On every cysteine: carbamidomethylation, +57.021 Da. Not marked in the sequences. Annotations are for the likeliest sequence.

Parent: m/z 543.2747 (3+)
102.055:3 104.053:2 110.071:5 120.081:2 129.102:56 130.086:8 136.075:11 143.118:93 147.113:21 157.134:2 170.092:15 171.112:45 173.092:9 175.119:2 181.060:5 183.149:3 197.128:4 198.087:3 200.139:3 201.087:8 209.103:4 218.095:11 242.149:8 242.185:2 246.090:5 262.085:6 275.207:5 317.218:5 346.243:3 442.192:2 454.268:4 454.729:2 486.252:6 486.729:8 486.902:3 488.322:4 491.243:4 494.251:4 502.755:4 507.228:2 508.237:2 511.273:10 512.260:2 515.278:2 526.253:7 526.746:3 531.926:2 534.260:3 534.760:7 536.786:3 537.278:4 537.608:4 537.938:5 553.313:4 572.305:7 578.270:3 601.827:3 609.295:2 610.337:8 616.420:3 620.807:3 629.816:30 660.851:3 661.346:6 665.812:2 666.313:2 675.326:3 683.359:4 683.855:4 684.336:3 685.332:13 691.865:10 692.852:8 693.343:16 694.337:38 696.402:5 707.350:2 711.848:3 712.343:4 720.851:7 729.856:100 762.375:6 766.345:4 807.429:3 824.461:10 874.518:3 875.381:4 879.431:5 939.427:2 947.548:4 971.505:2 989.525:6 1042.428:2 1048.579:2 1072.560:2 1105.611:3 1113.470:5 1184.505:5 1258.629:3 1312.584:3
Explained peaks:
y1-H2O: 129.102
y1: 147.113
a2: 218.095
Y immonium: 136.075
y13++: 691.865
y12++: 610.337
y1-NH3: 130.086
y2: 275.207
b2: 246.090
y13-NH3++ isotope: 683.855
y13-NH3++: 683.359
y11++: 553.313
y9: 947.548
y12-NH3++: 601.827
E immonium: 102.055
y11: 1105.611
M immonium: 104.053
Possible sequences:
#1 NMYNGTSGTELKGKK (prob. 0.90)
Modifications: none
Mass error: -0.8 ppm
Share of listed intensity explained: 20%
Cleavages seen: 6 of 14
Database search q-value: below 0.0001
Order not fixed by the main ion series: N1-M2, G5-T6, S7-G13
Apparently also in the isolation window: NM(ox)QEIHGIK (2+, m/z 543.27): b2 262.085, y3 317.218, y6 696.402, y7 824.461, b8 939.427

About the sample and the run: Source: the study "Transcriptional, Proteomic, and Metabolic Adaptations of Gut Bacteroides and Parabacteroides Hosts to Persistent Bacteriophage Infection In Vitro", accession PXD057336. Digested with trypsin. Run on Orbitrap Exploris 480, fragmented with HCD.